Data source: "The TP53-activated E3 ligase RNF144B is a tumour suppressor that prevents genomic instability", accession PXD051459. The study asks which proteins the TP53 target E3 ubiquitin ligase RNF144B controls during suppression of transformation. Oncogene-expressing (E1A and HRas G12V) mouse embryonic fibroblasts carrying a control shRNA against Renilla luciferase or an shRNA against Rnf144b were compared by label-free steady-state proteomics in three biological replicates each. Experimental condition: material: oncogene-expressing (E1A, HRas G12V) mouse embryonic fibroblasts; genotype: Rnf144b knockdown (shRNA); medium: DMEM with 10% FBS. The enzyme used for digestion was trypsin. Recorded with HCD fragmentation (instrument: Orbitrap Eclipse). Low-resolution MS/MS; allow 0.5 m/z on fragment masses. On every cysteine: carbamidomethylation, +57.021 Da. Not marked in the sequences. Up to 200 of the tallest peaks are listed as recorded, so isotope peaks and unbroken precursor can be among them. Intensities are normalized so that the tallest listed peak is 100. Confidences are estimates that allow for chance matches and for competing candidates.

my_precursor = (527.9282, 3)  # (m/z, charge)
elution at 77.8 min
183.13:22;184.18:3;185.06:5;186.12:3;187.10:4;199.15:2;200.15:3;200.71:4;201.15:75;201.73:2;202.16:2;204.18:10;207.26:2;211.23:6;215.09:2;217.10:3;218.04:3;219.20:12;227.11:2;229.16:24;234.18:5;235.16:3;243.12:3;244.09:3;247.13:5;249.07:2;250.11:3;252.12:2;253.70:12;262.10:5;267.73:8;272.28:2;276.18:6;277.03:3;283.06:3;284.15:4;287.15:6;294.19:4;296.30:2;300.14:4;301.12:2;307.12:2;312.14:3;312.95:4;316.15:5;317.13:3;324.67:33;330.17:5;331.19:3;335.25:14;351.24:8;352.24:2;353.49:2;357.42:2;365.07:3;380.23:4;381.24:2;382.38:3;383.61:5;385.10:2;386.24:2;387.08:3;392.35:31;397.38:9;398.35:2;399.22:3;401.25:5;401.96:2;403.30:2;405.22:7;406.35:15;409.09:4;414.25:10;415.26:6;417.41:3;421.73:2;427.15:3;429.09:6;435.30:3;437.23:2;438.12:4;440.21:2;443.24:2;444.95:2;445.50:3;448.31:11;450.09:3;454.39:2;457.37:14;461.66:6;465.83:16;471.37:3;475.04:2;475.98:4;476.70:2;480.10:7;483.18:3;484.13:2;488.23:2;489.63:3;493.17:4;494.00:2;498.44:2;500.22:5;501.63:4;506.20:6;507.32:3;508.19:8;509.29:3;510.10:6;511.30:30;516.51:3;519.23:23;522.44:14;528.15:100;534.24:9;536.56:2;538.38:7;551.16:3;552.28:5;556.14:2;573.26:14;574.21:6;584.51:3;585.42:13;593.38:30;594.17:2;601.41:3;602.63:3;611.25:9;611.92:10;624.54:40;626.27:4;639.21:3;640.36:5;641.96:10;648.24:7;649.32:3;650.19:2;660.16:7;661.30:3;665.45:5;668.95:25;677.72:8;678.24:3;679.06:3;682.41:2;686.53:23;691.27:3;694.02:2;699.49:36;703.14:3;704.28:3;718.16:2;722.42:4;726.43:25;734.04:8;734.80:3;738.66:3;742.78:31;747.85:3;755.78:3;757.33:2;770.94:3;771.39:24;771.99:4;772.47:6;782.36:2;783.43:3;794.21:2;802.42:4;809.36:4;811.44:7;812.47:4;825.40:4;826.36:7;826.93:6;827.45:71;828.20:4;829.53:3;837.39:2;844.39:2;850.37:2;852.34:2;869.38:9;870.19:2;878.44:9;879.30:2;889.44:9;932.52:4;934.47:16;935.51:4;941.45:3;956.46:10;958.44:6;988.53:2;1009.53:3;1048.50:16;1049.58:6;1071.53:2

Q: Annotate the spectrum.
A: 294.19 (y(2) +FK), 351.24 (y(3) +G), 511.30 (y(4) +C), 771.39 (y(6) +FL), 934.47 (y(7) +Y), 1048.50 (y(8) +N), 593.38 (y(9)^2 +H), 686.53 (y(10)^2 +W), 742.78 (y(11)^2 +L), 211.23 (b(2) +PL), 534.24 (b(4) +WH), 267.73 (b(4)^2), 648.24 (b(5) +N), 324.67 (b(5)^2), 811.44 (b(6) +Y), 406.35 (b(6)^2), 958.44 (b(7) +F), 1071.53 (b(8) +L), 276.18 (y(2)-H2O), 183.13 (a(2)), 397.38 (b(6)-H2O^2 or b(3)), 352.24 (y(3) 13C), 649.32 (b(5) 13C), 812.47 (b(6) 13C), 935.51 (y(7) 13C), 1049.58 (y(8) 13C)

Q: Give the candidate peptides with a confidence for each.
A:
1. PLWHNYFLCGFK, probability 99%

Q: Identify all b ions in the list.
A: b2, b4, b5, b6, b7 and b8.

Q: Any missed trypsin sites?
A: No missed cleavages.